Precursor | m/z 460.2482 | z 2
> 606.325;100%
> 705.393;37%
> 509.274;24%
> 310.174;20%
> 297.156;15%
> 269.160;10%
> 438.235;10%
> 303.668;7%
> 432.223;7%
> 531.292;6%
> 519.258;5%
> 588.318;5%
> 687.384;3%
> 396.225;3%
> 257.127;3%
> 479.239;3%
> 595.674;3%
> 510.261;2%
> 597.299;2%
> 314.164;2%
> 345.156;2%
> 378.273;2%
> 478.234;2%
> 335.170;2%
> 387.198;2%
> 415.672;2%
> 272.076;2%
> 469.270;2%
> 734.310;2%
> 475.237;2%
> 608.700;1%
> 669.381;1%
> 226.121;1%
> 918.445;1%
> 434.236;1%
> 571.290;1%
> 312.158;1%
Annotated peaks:
mz,ion
310.174,y2
438.235,y4
509.274,y5
606.325,y6
303.668,y6²⁺
705.393,y7
226.121,int PAG
297.156,int PAGA
Top candidate: DVVPAGAYK
Confidence: high
Modified residues: none
Calculated monoisotopic mass: 918.4811 Da
Bond coverage: 5 of 8
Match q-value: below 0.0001
Species: Brucella abortus
Neutral mass: 918.482 Da
Residues whose order the peaks leave open: D1-V2, G6-A7, Y8-K9

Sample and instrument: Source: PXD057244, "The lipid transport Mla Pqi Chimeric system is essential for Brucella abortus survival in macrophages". The analysed material came from Brucella abortus. enzyme=trypsin. Source instrument: timsTOF Pro.